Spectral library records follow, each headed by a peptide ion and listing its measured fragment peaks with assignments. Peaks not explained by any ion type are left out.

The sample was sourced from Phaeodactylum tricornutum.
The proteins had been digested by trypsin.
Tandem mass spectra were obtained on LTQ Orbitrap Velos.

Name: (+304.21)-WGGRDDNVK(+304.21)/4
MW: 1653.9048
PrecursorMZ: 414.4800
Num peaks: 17
159.09 20 Imm-W
226.16 2 y1^2
275.70 1 y2^2
305.21 8 cleaved tag
438.73 1 b5^2
451.32 55 y1
491.29 2 b1
496.25 38 b6^2
501.21 2 RDDN internal
532.37 3 y2-18
544.26 2 b7-18^2
544.76 4 b7-17^2
550.39 1 y2
553.27 100 b7^2
574.30 4 y8-17^2
582.82 25 y8^2
602.80 4 b8^2
Confidence: 0.90

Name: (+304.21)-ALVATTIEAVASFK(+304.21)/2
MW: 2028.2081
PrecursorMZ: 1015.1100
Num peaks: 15
305.21 7 cleaved tag
451.32 15 y1
588.40 16 b3
659.44 6 b4
685.41 9 y3
756.45 9 y4
926.57 6 y6
1006.10 15 precursor-18^2
1055.61 11 y7
1103.67 6 b8
1255.77 100 b10-18
1273.78 12 b10
1344.79 7 b11
1431.82 5 b12
1441.81 10 y11
Confidence: 0.99

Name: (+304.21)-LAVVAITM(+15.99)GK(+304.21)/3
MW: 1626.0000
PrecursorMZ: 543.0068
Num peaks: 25
215.14 4 IT internal
249.09 6 TM(+15.99) internal
296.19 11 y3-64^2
305.21 12 cleaved tag
328.19 11 y3^2
346.71 8 y4-64^2
378.71 17 y4^2
418.29 20 b1
451.32 19 y1
489.33 44 b2
508.34 76 y2
521.67 5 precursor-64^3
560.41 6 a3
588.40 100 b3
591.37 16 y3-64
655.37 25 y3
687.47 60 b4
692.42 27 y4-64
756.42 32 y4
758.50 77 b5
805.51 5 y5-64
871.59 8 b6
876.55 4 y6-64
940.54 4 y6
954.63 4 b7-18
Confidence: 0.99